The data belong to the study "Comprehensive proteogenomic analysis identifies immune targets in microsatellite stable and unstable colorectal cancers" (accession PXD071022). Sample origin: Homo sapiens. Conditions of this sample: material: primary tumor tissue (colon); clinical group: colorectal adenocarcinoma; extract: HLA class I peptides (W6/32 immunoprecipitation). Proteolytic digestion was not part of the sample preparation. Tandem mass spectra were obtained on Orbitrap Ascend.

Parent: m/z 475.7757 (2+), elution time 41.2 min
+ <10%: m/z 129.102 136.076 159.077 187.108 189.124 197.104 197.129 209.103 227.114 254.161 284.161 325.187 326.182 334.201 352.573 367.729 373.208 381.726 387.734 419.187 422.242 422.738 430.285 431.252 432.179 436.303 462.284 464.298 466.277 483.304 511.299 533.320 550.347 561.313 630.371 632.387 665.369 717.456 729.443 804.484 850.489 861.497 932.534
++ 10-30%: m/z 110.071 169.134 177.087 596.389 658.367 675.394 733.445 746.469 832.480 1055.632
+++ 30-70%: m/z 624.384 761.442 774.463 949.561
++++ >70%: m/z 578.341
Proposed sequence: RPPLNPVSA
Estimated probability: 99%
Formula: C42H71N13O12; Monoisotopic mass: 949.5345 Da; Precursor error: +2.5 ppm; Intensity explained: 52%; Cleavages seen: 6 of 8; Protein match: Protein spire homolog 1 (SPIRE1, Q08AE8); Location: 348-356; Organism: Homo sapiens; Precursor neutral mass: 949.537 Da; Residues whose order the peaks leave open: R1-P2, P3-L4
Fragment ions: y2+ = 177.087 | y4+ = 373.208 | b2+ = 254.161 | b4+ = 464.298 | b5+ = 578.341 | b6+ = 675.394 | b7+ = 774.463 | b7++ = 387.734 | b8+ = 861.497 | b8++ = 431.252 | y2-H2O+ = 159.077 | b5-NH3+ = 561.313 | b6-NH3+ = 658.367 | b8-H2O++ = 422.242 | b8-NH3++ = 422.738 | a4+ = 436.303 | a5+ = 550.347 | a7+ = 746.469 | internal PV-CO = 169.134 | internal VS = 187.108 | internal PV = 197.129 | internal PVS = 284.161 | internal PLN = 325.187
Probable co-eluting peptide: GRSPLIHAV [z=2] - y2+ = 189.124 | y3+ = 326.182 | b5+ = 511.299 | b6+ = 624.384 | b7+ = 761.442 | b8+ = 832.480